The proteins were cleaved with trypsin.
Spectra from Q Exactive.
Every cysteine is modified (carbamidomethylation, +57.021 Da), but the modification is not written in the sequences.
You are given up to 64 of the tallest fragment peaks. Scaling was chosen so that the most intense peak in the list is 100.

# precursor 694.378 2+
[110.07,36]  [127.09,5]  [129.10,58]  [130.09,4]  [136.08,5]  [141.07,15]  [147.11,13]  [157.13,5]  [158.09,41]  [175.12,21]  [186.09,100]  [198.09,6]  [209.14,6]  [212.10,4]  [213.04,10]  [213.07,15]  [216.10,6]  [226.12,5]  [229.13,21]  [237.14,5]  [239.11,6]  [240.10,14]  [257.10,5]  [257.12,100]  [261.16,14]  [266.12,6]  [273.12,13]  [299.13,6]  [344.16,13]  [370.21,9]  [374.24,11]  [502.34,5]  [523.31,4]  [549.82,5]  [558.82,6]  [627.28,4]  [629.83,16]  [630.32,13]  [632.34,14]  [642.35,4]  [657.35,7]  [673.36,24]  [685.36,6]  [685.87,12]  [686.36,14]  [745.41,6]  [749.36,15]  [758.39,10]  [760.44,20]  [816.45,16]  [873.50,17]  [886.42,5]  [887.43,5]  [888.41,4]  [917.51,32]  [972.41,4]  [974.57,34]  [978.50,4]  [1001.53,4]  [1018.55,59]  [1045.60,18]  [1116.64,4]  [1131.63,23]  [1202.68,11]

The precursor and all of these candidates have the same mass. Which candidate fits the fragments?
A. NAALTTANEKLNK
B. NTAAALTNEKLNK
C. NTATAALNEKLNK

The answer is A. Matched b and y ions stand at 14 for A, 7 for B and 7 for C.

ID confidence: 99%
Marked peaks:
| m/z | ion |
|---|---|
| 186.09 | b(2) |
| 257.12 | b(3) |
| 1018.55 | y(9) |
| 129.10 | y(1)-H2O |
| 158.09 | a(2) |
| 917.51 | y(8) |
| 1131.63 | y(10) |
| 229.13 | a(3) |
| 816.45 | y(7) |
| 240.10 | b(3)-NH3 |
| 261.16 | y(2) |
| 147.11 | y(1) |
| 685.87 | prec-NH3^2+ |
| 1202.68 | y(11) |
| 374.24 | y(3) |
| 370.21 | b(4) |
| 239.11 | b(3)-H2O |
| 745.41 | y(6) |
| 502.34 | y(4) |
| 886.42 | b(9) |
| 130.09 | y(1)-NH3 |
| 1001.53 | y(9)-NH3 |